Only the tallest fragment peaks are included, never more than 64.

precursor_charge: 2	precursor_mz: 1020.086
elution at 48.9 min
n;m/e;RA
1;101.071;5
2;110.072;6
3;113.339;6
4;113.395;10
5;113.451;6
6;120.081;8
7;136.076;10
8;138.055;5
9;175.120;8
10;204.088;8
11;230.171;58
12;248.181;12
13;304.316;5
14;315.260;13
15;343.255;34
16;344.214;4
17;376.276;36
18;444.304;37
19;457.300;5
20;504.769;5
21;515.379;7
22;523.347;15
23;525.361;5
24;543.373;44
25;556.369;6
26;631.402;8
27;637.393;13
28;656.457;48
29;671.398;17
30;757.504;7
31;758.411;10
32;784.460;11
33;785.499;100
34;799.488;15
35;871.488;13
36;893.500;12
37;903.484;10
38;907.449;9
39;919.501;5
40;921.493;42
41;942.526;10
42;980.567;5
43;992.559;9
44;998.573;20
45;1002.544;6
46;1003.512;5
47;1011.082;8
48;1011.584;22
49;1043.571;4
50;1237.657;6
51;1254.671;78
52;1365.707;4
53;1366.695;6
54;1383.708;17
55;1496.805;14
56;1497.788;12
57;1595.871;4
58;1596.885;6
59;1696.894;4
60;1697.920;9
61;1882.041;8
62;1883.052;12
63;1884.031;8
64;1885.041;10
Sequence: (tmt)-LTVLEPNTASFNFK(tmt) (confidence 0.99)
Modified residues: a TMT 6/10/11-plex tag on the N-terminus and a TMT 6/10/11-plex tag on K14 | Monoisotopic mass: 2038.1505 Da | Backbone bonds with an ion: 12 of 13 | Source protein: Phosphatidylinositol-3,5-bisphosphate 3-phosphatase MTMR6 (Mtmr6, A0A0G2JXT6) | Location: 518-531 | Residues the ladder does not order: P6-N7
Annotated peaks: 785.499 = b5, 1254.671 = y9, 230.171 = intact tag, 656.457 = b4, 543.373 = b3, 444.304 = b2, 376.276 = y1, 343.255 = b1, 1383.708 = y10, 523.347 = y2, 1496.805 = y11, 871.488 = y5, 637.393 = y3, 315.260 = a1, 784.460 = y4, 942.526 = y6, 120.081 = F immonium, 1011.082 = p-H2O²⁺, 757.504 = a5, 515.379 = a3, 1237.657 = y9-NH3, 1596.885 = y12+i, 1366.695 = y10-NH3, 525.361 = b3-H2O, 1365.707 = y10-H2O, 1595.871 = y12, 1043.571 = y7

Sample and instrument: Sample source (organism): Rattus norvegicus. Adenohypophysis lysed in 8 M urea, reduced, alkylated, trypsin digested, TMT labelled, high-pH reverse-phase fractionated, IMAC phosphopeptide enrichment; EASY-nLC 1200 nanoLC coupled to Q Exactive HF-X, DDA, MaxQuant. Conditions of this sample: material: adenohypophysis; multiplexed conditions: negative control and GnRH (gonadorelin) treated. The protein sample was treated with trypsin for digestion. Fragmentation technique: HCD.